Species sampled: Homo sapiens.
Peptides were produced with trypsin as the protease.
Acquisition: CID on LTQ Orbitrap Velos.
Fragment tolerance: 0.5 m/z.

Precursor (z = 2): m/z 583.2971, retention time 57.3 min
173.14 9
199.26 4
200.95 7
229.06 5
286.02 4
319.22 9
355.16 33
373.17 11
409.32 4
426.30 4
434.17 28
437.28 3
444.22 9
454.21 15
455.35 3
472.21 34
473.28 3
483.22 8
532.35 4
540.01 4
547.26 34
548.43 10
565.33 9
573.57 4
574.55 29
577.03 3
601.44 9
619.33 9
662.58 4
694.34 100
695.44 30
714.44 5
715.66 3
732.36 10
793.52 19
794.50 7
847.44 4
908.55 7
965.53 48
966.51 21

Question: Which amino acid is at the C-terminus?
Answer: Arginine, written R.

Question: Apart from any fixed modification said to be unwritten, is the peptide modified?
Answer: No, none to report.

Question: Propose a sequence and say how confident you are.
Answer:
1. SLGDVFLDSGR, probability 99%

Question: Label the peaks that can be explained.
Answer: y3 (319.22) | y4 (434.17) | y5 (547.26) | y6 (694.34) | y7 (793.52) | y8 (908.55) | y9 (965.53) | y9^2+ (483.22) | y10^2+ (540.01) | b4 (373.17) | b5 (472.21) | b6 (619.33) | b7 (732.36) | b8 (847.44) | b4-H2O (355.16) | b5-H2O (454.21) | b6-H2O (601.44) | b7-H2O (714.44) | a2 (173.14) | a5 (444.22) | p-H2O^2+ (574.55) | b5-H2O isotope (455.35) | b5 isotope (473.28) | y5 isotope (548.43) | y6 isotope (695.44) | y7 isotope (794.50) | y9 isotope (966.51)

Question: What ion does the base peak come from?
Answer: At m/z 694.34: y6, corresponding to the last 6 residues (FLDSGR), charge 1+.

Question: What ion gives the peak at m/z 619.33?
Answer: The signal at m/z 619.33 is annotated b6: the first 6 residues (SLGDVF), charge 1+.

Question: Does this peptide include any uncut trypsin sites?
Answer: None present.